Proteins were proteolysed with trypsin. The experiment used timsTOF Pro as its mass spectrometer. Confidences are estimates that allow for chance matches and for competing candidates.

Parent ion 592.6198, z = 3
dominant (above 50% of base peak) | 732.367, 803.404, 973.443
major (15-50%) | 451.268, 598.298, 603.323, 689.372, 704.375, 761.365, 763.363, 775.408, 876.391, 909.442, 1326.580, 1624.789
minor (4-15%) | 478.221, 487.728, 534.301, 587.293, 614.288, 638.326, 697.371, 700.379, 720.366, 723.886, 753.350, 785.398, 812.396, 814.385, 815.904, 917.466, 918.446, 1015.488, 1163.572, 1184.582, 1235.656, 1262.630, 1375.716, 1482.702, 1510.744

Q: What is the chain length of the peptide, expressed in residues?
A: 14 residues in total.

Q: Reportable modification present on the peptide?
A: Yes. Modification entry: oxidation on M11.

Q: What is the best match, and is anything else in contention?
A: GLRFEEAPDYM[Oxidation]YLR
Confidence in the match: 99%

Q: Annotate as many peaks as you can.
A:
451.27 → y3
598.30 → y4
761.37 → y5
876.39 → y6
973.44 → y7
603.32 → b5
732.37 → b6
803.40 → b7
1015.49 → b9
534.30 → y4-CH4SO
697.37 → y5-CH4SO
812.40 → y6-CH4SO
909.44 → y7-CH4SO
478.22 → y7-H2O 2+
785.40 → b7-H2O
704.38 → a6
775.41 → a7

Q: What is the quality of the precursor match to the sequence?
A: The calculated m/z comes out at 592.6189, for an error of +1.5 ppm.

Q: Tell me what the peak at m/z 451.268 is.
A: Peak m/z 451.268 -> y3: the last 3 residues (YLR), charge 1+.

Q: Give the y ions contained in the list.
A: y3, y4, y5, y6 and y7.

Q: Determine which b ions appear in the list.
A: b5, b6, b7 and b9.